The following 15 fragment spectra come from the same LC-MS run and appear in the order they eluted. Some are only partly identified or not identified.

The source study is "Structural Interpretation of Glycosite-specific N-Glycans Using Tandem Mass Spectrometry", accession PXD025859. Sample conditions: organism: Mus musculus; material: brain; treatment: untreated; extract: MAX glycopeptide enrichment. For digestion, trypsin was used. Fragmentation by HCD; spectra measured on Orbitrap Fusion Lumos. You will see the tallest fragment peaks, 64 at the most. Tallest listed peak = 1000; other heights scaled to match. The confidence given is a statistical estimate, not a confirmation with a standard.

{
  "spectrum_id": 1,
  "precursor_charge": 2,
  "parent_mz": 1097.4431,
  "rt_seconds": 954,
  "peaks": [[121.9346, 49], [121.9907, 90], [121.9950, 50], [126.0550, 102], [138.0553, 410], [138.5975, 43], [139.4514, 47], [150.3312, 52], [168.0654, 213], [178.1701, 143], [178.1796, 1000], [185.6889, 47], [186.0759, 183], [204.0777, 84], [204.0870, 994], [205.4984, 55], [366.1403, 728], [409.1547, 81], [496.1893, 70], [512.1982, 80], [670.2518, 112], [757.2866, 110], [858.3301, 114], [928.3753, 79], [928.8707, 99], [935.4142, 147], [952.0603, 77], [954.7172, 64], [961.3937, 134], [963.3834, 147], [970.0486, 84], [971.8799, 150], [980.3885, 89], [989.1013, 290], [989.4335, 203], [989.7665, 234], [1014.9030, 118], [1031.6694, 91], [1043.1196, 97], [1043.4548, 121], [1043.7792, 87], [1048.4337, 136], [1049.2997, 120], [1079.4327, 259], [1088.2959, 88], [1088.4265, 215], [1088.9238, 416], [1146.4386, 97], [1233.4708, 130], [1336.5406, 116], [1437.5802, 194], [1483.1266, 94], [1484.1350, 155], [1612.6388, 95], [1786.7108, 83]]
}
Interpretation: REDGGGSNSTSSNSTSSSSSSSE
Estimated confidence: 90%
Modified residues: none
Assigned peaks:
409.15	y4
496.19	y5
670.25	y7
757.29	y8
858.33	y9
928.38	b20-NH3^2
928.87	b20-NH3^2 iso1
961.39	b10
971.88	b21-NH3^2
980.39	b21^2
1014.90	b22-H2O^2
1048.43	b11
1088.43	precursor-H2O^2
1088.92	precursor-NH3^2
1146.44	y12
1233.47	y13
1336.54	b14
1437.58	b15

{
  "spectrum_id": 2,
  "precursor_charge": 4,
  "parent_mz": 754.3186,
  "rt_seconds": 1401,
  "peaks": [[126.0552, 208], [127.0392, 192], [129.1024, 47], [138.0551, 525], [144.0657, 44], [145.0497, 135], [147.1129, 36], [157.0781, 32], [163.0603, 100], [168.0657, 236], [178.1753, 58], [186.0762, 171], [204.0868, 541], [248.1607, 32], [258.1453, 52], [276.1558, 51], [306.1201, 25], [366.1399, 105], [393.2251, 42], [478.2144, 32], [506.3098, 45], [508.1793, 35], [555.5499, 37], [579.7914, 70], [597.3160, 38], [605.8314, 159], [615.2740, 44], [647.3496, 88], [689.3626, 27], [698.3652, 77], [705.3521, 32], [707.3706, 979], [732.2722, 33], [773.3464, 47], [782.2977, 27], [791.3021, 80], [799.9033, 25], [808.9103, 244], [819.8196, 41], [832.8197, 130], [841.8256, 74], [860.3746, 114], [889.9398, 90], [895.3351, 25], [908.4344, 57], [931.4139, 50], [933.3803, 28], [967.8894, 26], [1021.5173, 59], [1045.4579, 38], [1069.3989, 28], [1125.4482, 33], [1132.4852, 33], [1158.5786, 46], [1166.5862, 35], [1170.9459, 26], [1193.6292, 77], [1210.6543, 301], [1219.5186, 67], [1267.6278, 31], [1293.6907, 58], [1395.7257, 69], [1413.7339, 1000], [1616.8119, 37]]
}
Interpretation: (-17.03)-QGHSDSHYSSHSSSNTLSSNASSAHSDEK
Estimated confidence: 99%
Modified residues: cyclisation to pyroglutamate on the N-terminus
Assigned peaks:
129.10	y1-H2O
145.05	b3-NH3^2
147.11	y1
258.15	y2-H2O
276.16	y2
306.12	b3
478.21	y4
508.18	b5
615.27	y5
732.27	b7
773.35	y7
782.30	b15-H2O^2
791.30	b15^2
832.82	b16-H2O^2
841.83	b16^2
860.37	y8
895.34	b8
931.41	y9
1045.46	y10
1069.40	b10
1132.49	y11
1219.52	y12

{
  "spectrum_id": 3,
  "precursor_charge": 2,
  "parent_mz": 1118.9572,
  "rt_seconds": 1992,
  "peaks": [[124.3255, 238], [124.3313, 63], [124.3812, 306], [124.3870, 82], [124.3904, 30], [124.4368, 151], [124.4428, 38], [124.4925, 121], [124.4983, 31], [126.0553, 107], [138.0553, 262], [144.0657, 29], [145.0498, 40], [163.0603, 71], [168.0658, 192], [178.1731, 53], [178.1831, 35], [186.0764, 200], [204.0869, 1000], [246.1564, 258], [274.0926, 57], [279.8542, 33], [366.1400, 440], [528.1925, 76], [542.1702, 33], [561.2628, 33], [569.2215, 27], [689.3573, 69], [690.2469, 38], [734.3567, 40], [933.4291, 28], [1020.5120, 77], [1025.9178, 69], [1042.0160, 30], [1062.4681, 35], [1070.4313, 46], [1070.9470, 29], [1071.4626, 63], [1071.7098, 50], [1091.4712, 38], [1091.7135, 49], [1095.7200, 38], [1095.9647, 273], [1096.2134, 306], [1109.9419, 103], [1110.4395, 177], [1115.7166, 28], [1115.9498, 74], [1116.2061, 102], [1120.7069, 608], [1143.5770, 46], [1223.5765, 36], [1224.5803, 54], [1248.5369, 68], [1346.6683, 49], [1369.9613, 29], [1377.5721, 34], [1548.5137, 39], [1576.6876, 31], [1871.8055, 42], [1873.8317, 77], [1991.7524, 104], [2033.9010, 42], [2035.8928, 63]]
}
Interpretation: GEAEQSEEEGEEEDKAEDAR
Estimated confidence: 75%
Could also be: GEAEQSEEEADEEDKAEDAR (10%)
Another sequence also explains some of the peaks.
Assigned peaks, assuming the first:
246.16	y2
561.26	y5
689.36	y6
933.43	y8
1025.92	y18^2
1062.47	y9
1109.94	precursor-H2O^2
1110.44	precursor-NH3^2
1248.54	y11
1377.57	y12
1991.75	b18

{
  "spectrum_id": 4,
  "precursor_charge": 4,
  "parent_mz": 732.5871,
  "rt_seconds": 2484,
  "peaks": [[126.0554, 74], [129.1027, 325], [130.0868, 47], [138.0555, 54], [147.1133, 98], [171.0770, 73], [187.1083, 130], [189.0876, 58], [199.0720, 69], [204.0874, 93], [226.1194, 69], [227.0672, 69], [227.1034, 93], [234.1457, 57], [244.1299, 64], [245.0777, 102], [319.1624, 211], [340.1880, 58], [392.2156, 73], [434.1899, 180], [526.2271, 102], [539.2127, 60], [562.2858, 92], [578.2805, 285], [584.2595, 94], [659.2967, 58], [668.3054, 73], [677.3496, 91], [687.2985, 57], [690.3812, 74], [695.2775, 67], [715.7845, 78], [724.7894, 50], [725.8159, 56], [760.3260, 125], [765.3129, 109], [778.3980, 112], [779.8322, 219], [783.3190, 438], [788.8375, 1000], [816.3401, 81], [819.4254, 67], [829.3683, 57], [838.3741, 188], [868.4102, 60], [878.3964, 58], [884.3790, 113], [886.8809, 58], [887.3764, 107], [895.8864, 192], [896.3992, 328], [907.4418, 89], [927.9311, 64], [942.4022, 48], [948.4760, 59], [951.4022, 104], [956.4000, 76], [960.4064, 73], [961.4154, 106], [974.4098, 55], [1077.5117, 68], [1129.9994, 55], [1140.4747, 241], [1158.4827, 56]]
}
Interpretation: KDEGEGAEASVGAGDHQEPGVETVGESASK
Estimated confidence: 99%
Modified residues: none
Assigned peaks:
129.10	y1-H2O
130.09	y1-NH3
147.11	y1
226.12	b2-H2O
227.10	b2-NH3
234.15	y2
244.13	b2
392.22	y4
578.28	y6
677.35	y7
687.30	b7
778.40	y8
816.34	b8
884.38	b18^2
887.38	b9
907.44	y9
927.93	y19^2
956.40	b10-H2O
961.42	b20^2
974.41	b10

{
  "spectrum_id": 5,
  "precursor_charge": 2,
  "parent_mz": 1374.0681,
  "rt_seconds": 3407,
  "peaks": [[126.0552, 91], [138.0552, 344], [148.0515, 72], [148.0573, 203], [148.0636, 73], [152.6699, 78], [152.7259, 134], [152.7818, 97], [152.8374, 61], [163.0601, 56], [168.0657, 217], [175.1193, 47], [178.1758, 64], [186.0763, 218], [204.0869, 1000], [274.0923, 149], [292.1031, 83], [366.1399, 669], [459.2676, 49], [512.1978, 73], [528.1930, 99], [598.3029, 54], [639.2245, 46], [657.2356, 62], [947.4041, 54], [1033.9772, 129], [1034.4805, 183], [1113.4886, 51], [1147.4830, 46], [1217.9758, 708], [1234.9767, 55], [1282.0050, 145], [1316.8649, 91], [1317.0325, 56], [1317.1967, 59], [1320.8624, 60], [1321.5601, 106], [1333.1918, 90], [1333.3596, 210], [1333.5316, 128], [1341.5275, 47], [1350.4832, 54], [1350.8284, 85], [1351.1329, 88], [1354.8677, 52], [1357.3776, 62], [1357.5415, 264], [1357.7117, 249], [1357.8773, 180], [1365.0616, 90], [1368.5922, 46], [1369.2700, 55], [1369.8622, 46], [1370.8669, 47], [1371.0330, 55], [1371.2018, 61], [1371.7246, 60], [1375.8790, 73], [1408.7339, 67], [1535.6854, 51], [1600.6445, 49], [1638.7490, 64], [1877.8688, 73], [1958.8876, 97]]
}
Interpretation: LAQPGMGGAEAEDEEDAEEDEDAAAAR
Estimated confidence: 90%
Modified residues: none
Assigned peaks:
175.12	y1
459.27	y5
598.30	b6
947.40	y9
1147.48	y11
1217.98	y24^2
1282.01	y25^2
1365.06	precursor-H2O^2
1600.64	b16

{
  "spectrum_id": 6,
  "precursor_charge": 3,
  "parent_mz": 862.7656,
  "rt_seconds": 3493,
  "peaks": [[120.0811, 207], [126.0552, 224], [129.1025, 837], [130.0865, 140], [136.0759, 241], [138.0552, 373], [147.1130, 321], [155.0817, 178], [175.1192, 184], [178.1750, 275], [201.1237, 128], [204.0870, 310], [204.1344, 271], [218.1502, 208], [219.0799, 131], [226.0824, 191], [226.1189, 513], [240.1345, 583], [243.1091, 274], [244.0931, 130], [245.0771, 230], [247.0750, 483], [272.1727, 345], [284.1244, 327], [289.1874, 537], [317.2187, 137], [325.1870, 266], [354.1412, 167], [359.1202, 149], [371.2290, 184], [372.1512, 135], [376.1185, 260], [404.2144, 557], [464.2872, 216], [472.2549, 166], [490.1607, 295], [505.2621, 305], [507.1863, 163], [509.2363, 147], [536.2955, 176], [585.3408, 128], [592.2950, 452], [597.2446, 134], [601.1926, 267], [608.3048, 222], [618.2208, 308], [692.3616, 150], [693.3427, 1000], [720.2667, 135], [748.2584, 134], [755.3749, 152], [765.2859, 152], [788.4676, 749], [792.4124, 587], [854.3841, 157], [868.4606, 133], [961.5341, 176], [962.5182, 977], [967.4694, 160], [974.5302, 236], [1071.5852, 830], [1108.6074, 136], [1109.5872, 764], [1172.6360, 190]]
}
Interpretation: EKIEGC(+57.02)HIC(+57.02)TSVTPGEPQVFLGK
Estimated confidence: 99%
Modified residues: carbamidomethylation on C6 and carbamidomethylation on C9
Assigned peaks:
120.08	Imm-F
129.10	y1-H2O
130.09	y1-NH3
147.11	y1
204.13	y2
240.13	b2-H2O
284.12	int. PGE
317.22	y3
325.19	int. PQV
371.23	b3
464.29	y4
472.25	int. PQVF
509.24	int. PGEPQ
536.30	y10^2
585.34	int. PQVFL
608.30	int. PGEPQV
788.47	y7
854.38	b7
967.47	b8
974.53	y9
1071.59	y10
1172.64	y11

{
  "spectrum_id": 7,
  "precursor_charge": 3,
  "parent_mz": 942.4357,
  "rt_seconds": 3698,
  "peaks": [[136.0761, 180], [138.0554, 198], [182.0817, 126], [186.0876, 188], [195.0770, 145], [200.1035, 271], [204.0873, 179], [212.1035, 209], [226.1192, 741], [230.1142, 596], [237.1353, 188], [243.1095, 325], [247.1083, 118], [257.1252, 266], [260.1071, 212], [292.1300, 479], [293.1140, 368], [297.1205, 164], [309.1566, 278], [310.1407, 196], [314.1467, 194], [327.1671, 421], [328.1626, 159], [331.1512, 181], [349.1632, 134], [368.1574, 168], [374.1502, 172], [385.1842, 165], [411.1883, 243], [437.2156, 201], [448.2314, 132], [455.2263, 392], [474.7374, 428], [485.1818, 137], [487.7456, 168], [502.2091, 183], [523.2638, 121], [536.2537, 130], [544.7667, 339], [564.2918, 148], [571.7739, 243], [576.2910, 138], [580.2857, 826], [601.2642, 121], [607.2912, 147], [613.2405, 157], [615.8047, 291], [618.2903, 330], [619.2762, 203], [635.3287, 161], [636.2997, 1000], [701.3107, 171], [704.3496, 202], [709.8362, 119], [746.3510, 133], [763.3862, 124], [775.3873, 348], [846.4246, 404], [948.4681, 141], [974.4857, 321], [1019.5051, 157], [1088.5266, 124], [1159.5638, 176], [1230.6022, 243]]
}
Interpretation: GPGC(+57.02)FSAEFETEGDKAPPGQAGAM(+15.99)ELR
Estimated confidence: 90%
Modified residues: carbamidomethylation on C4 and oxidation on M24
Assigned peaks:
212.10	b3
309.16	y5-H2O^2
437.22	y8-H2O^2
474.74	y9^2
523.26	y10^2
564.29	y4
571.77	y11^2
607.29	y12^2
618.29	y5-NH3
635.33	y5
746.35	y7-NH3
763.39	y7
948.47	y9

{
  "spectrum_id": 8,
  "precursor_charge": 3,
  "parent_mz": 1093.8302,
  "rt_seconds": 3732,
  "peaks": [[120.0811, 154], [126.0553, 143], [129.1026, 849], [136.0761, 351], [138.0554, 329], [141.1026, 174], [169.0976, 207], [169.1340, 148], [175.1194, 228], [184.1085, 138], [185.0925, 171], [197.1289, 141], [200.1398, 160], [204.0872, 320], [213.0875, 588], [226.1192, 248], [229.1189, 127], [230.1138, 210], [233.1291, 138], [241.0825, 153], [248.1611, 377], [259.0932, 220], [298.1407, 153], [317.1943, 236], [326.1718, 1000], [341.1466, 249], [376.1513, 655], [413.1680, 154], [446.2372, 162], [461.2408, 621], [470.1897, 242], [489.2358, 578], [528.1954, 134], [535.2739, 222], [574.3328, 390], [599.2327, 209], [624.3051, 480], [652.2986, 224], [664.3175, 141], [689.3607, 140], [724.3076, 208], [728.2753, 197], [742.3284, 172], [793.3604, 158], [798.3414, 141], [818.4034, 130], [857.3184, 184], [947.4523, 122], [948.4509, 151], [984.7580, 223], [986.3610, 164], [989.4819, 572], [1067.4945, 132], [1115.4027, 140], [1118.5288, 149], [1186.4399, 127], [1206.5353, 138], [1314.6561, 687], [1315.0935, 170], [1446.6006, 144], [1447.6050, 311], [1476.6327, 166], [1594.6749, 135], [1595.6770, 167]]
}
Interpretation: YPDLYPQDEEEEEEAKPVEPVEETADTK
Estimated confidence: 90%
Modified residues: none
Assigned peaks:
129.10	y1-H2O
136.08	Imm-Y
233.13	a2
248.16	y2
326.17	int. PDL
341.15	int. PQD
376.15	b3
461.24	a4
470.19	int. PQDE
489.24	b4
535.27	y5
599.23	int. PQDEE
624.31	a5
652.30	b5
664.32	y6
728.28	int. PQDEEE
793.36	y7
989.48	y9
1118.53	y10
1314.66	y12

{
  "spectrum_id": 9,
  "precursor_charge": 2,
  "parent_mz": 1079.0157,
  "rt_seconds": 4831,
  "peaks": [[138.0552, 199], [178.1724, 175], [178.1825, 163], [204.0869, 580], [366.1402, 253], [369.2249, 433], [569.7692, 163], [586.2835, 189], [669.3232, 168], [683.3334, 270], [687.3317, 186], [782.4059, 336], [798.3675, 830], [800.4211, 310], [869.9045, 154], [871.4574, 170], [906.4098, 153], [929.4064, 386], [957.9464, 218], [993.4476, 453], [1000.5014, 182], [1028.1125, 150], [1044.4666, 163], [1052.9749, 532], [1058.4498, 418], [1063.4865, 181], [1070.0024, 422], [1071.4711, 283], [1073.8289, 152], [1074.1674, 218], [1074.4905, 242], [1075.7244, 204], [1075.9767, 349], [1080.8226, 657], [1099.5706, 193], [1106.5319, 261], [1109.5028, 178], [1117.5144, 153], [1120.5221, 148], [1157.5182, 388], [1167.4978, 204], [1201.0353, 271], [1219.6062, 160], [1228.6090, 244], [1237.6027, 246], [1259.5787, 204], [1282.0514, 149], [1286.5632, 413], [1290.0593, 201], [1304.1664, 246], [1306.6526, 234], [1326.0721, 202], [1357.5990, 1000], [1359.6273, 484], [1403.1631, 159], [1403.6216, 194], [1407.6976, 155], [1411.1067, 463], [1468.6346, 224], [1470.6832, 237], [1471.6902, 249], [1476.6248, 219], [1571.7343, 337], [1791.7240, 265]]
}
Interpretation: LEGAGSATIAEVEMPFYEDK
Estimated confidence: 90%
Modified residues: none
Assigned peaks:
586.28	b7
669.32	b8-H2O
687.33	b8
782.41	b9-H2O
798.37	y6
800.42	b9
871.46	b10
929.41	y7
957.95	y18^2
1000.50	b11
1058.45	y8
1070.00	precursor-H2O^2
1099.57	b12
1157.52	y9
1228.61	b13
1286.56	y10
1357.60	y11
1470.68	y12
1471.69	y12 iso1
1571.73	y13

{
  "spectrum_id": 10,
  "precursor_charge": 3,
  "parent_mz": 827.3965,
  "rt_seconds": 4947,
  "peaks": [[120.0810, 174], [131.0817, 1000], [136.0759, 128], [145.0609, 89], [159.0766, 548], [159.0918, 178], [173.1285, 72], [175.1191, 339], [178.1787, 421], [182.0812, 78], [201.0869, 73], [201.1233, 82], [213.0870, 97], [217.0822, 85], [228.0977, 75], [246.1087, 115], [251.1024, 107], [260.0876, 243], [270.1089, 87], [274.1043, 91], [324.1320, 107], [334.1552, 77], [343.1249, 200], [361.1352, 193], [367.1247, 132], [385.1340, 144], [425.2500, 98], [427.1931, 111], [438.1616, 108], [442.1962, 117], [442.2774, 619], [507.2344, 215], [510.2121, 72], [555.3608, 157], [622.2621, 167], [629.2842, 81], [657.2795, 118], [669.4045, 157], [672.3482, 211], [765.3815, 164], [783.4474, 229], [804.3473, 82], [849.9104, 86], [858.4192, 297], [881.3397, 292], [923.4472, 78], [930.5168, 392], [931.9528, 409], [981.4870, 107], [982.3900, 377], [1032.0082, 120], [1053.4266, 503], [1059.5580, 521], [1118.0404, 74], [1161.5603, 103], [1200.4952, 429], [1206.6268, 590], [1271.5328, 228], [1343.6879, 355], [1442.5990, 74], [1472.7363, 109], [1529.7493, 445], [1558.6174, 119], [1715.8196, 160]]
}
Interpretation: SASGDTVFWGEHFEFNNLPAVR
Estimated confidence: 98%
Modified residues: none
Assigned peaks:
120.08	Imm-F
131.08	a2
145.06	int. SG
159.08	b2
159.09	Imm-W
173.13	int. TV-CO
175.12	y1
201.12	int. TV
217.08	int. DT
228.10	b3-H2O
246.11	b3
260.09	int. SGD
274.10	int. GDT
324.13	int. GEH
334.16	int. FW
361.14	int. SGDT
425.25	y4-NH3
442.28	y4
510.21	int. WGEH
555.36	y5
669.40	y6
672.35	y11^2
765.38	y13^2
783.45	y7
849.91	y14-NH3^2
858.42	y14^2
923.45	y15-NH3^2
930.52	y8
931.95	y15^2
981.49	y16^2
1032.01	y17^2
1059.56	y9
1118.04	y19^2
1161.56	y20^2
1206.63	y10
1343.69	y11
1472.74	y12
1529.75	y13
1715.82	y14

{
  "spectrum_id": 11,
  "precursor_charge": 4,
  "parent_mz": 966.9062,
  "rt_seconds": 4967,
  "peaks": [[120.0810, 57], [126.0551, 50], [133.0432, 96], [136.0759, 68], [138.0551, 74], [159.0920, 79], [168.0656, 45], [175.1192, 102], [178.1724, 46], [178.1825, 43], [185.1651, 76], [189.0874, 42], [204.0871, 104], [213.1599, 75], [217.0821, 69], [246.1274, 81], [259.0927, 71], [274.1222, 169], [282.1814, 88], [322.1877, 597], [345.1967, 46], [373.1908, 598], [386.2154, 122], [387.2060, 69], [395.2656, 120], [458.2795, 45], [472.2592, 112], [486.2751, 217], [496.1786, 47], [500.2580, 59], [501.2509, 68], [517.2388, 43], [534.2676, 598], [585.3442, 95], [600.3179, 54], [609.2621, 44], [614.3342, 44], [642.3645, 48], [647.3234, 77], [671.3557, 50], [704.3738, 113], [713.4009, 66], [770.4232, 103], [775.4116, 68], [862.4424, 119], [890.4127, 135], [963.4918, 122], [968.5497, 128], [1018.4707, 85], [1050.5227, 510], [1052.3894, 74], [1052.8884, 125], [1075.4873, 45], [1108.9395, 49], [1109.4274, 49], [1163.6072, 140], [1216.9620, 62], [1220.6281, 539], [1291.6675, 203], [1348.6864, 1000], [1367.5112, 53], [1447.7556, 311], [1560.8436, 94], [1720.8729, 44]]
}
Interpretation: DGEGHLDDDDDDERENFEITDWDLQNEFNPNR
Estimated confidence: 90%
Modified residues: none
Assigned peaks:
120.08	Imm-F
159.09	Imm-W
175.12	y1
386.22	y3
496.18	b5
500.26	y4
609.26	b6
647.32	y5
890.41	y7
1018.47	y8
1052.39	b18^2
1052.89	b18^2 iso1
1108.94	b19^2
1216.96	b21^2
1367.51	b23^2
Looks chimeric with: VIC(+57.02)LVGAGISTSAGIPDFR/2 at m/z 967.02, with b2 213.16, y2 322.19, b3 373.19, b4 486.28, y4 534.27, b5 585.34, b6 642.36, y6 704.37, b7 713.40, b8 770.42, y7 775.41, y8 862.44, y9 963.49, y10 1050.52, y11 1163.61, y12 1220.63, y13 1291.67, y14 1348.69, y15 1447.76, y16 1560.84, y17 1720.87

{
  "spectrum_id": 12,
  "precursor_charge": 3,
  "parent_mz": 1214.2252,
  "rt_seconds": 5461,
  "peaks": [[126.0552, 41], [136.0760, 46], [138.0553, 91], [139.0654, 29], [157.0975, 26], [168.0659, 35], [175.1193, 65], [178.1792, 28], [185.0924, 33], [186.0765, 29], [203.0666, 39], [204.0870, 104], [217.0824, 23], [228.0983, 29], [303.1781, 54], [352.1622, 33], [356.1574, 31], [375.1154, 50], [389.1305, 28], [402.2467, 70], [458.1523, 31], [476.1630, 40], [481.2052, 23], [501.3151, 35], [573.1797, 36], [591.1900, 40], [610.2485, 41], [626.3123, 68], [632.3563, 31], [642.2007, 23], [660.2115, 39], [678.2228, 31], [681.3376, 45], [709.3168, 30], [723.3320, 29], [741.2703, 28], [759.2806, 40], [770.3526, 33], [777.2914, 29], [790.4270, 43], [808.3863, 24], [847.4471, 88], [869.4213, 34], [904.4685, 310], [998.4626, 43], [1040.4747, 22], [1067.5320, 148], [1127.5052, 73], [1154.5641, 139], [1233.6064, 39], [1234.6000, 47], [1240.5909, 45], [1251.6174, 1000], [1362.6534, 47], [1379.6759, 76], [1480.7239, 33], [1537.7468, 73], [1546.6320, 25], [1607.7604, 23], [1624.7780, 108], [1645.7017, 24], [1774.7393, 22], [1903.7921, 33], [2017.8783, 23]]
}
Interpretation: SDGDTDSVSTMVVHDVEEISGTQPSYGGGTMVVQR
Estimated confidence: 99%
Modified residues: none
Assigned peaks:
136.08	Imm-Y
157.10	int. PS-CO
175.12	y1
185.09	int. PS
203.07	b2
217.08	int. DT
303.18	y2
352.16	int. VHD
375.12	b4
389.13	int. DGDT
402.25	y3
458.15	b5-H2O
476.16	b5
481.21	int. HDVE
501.32	y4
573.18	b6-H2O
591.19	b6
626.31	y12^2
632.36	y5
660.21	b7-H2O
678.22	b7
681.34	y13-H2O^2
759.28	b8-H2O
777.29	b8
790.43	y7
847.45	y8
904.47	y9
1067.53	y10
1154.56	y11
1233.61	y12-H2O
1234.60	y12-NH3
1251.62	y12
1362.65	y13-NH3
1379.68	y13
1480.72	y14
1537.75	y15
1546.63	b15
1607.76	y16-NH3
1624.78	y16
1645.70	b16
1774.74	b17
1903.79	b18

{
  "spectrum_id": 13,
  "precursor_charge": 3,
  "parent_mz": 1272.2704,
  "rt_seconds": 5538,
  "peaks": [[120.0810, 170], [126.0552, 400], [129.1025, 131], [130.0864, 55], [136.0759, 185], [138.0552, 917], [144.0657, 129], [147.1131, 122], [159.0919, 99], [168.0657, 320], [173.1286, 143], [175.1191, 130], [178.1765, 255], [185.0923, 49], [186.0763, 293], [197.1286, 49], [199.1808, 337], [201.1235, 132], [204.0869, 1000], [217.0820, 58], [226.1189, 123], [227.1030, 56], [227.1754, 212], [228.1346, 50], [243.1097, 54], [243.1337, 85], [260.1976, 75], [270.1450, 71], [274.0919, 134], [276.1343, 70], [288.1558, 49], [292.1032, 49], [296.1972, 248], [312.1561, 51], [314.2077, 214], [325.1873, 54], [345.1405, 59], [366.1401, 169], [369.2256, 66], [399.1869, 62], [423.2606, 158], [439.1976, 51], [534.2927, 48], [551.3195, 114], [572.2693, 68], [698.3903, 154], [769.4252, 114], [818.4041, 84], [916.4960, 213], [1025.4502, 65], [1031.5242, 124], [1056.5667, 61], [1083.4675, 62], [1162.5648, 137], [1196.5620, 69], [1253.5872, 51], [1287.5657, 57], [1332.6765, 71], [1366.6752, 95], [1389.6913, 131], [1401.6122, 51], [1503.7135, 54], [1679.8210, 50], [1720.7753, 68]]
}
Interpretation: LISLSEQNLVDC(+57.02)SHAQGNQGC(+57.02)NGGLMDFAFQYIK
Estimated confidence: 90%
Modified residues: carbamidomethylation on C12 and carbamidomethylation on C21
Assigned peaks:
120.08	Imm-F
129.10	y1-H2O
130.09	y1-NH3
136.08	Imm-Y
147.11	y1
199.18	a2
227.18	b2
228.13	int. GGL
260.20	y2
270.15	int. SLS-H2O
288.16	int. SLS
296.20	b3-H2O
314.21	b3
345.14	int. SEQ
423.26	y3
439.20	int. FQY
534.29	y4-NH3
551.32	y4
698.39	y5
769.43	y6
916.50	y7
1031.52	y8
1162.56	y9
1332.68	y11
1389.69	y12
1720.78	y15

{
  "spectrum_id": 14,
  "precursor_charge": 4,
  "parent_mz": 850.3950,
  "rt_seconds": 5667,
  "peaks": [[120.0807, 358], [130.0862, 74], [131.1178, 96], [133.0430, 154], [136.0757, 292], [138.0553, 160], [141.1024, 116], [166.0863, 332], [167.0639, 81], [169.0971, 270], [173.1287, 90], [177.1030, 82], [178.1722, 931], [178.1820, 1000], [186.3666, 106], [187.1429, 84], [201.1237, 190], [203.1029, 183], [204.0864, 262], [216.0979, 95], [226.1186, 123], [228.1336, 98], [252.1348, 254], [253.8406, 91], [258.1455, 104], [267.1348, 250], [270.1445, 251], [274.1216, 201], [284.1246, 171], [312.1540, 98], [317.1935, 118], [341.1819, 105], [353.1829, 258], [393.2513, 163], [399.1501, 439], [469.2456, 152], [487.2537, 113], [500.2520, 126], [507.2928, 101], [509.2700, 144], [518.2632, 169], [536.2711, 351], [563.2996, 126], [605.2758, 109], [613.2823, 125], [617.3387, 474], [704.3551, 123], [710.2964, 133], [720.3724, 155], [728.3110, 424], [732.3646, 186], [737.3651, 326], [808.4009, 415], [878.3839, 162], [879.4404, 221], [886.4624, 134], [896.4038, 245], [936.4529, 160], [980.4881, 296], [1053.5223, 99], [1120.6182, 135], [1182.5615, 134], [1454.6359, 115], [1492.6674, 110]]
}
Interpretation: VTEMLVNVLNIC(+57.02)SDDELGSEEDGFDGATAAAR
Estimated confidence: 60%
Assigned peaks:
120.08	Imm-F
133.04	Imm-C(cam)
173.13	a2
201.12	b2
312.15	b3-H2O
317.19	y3
617.34	y7
732.36	y8
879.44	y9
886.46	b8
936.45	y10

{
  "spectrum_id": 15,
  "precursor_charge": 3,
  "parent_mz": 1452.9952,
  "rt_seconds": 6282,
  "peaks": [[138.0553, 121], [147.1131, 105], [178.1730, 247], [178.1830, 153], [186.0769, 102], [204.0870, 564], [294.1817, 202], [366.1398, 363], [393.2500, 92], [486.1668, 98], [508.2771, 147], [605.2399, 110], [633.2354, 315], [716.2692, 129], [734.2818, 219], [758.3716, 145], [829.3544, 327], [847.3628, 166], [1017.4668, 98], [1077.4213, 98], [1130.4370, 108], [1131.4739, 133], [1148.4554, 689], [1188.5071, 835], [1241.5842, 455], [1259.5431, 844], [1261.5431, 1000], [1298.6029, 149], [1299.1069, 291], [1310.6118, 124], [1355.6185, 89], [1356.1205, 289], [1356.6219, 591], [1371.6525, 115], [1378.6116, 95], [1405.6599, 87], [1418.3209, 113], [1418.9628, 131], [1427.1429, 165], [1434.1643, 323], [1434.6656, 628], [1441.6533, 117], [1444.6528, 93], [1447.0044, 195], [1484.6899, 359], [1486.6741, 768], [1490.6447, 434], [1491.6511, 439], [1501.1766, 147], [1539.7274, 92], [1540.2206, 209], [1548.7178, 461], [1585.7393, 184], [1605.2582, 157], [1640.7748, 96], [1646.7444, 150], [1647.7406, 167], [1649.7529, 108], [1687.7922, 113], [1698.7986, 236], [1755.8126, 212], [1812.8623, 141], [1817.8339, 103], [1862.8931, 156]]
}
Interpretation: (-17.03)-QIADFMASTSHAVFPTSSMNFSM(+15.99)M(+15.99)TPINDLHTADSLNLAK
Estimated confidence: 20%
Could also be: (-17.03)-QIADFMASTSHAVFPTSSM(+15.99)NFSMM(+15.99)TPINDLHTADSLNLAK (20%); (-17.03)-QIADFMASTSHAVFPTSSM(+15.99)NFSM(+15.99)MTPINDLHTADSLNLAK (15%); DMHENYMEGLMNLETNNYNMLFDVDGELRKEMSVFK (5%)
Assigned peaks, assuming the first:
147.11	y1
829.35	b8-H2O
847.36	b8
1434.67	y26^2
1447.00	precursor-H2O^3
1548.72	y28-H2O^2
1687.79	b16
1755.81	y32^2